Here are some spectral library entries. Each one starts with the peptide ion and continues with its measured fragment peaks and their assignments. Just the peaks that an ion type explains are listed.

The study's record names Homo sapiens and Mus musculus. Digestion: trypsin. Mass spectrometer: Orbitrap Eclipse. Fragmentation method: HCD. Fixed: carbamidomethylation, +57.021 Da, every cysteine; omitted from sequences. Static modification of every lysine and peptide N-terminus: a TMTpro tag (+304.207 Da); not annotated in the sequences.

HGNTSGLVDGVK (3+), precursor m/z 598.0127
221.640 18 b1++
250.151 11 b2++
305.215 23 cleaved tag
307.172 50 b3++
348.691 35 b4-H2O++
357.696 28 b4++
392.207 22 b5-H2O++
414.278 12 a1
420.718 70 b6-H2O++
429.723 45 b6++
442.273 35 b1
451.320 100 y1
499.295 18 b2
550.388 12 y2
607.410 37 y3
613.338 25 b3
722.437 43 y4
821.505 12 y5
840.427 11 b6-H2O
858.438 28 b6
Probability: 99%

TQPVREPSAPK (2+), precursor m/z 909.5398
305.214 29 cleaved tag
406.262 46 b1
451.319 26 y1
516.311 20 b2-H2O
534.320 97 b2
548.373 100 y2
730.441 30 b4
803.494 39 y5
869.515 18 b5-NH3
886.543 32 b5
987.590 79 a6
998.558 44 b6-NH3
1015.586 29 b6
Probability: 99%

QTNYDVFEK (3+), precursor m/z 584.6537
120.081 60 imm(F)
136.076 54 imm(Y)
249.123 15 int FE-CO
277.118 6 int FE
279.098 10 int YD
305.215 26 cleaved tag
405.279 10 a1
433.273 66 b1
451.320 93 y1
516.310 11 b2-H2O
534.321 26 b2
562.352 17 y2-H2O
580.363 59 y2
620.369 8 a3
648.364 63 b3
727.431 50 y3
811.427 10 b4
826.499 6 y4
909.428 11 b5-NH3
926.454 100 b5
1025.522 9 b6
Probability: 99%

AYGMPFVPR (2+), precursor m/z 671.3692
120.081 9 imm(F)
158.092 11 y1-NH3
175.119 31 y1
217.134 24 int PF-CO
245.129 45 int PF
255.145 70 y2-NH3
272.172 52 y2
305.215 20 cleaved tag
344.197 21 int PFV
348.257 17 a1
354.214 12 y3-NH3
371.241 9 y3
376.170 9 int MPF
376.252 37 b1
539.316 12 b2
596.337 55 b3
598.336 12 y5-NH3
615.362 38 y5
699.383 21 a4
727.378 100 b4
746.403 8 y6
803.424 18 y7
943.504 11 a6
966.487 23 y8
971.498 30 b6
Probability: 99%

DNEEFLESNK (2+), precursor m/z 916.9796
120.081 7 imm(F)
244.093 8 int NE
305.214 50 cleaved tag
373.135 8 int NEE
420.241 66 b1
451.320 47 y1
506.290 6 a2
534.285 25 b2
565.363 27 y2
635.332 30 a3
652.395 48 y3
663.326 50 b3
763.427 10 y4-H2O
764.373 25 a4
781.437 29 y4
792.369 100 b4
894.521 18 y5
911.442 39 a5
922.412 5 b5-NH3
939.437 89 b5
1024.525 15 a6
1041.589 13 y6
1052.521 40 b6
1153.568 8 a7
1170.635 7 y7
1181.563 35 b7
1268.595 8 b8
1382.635 7 b9
Probability: 99%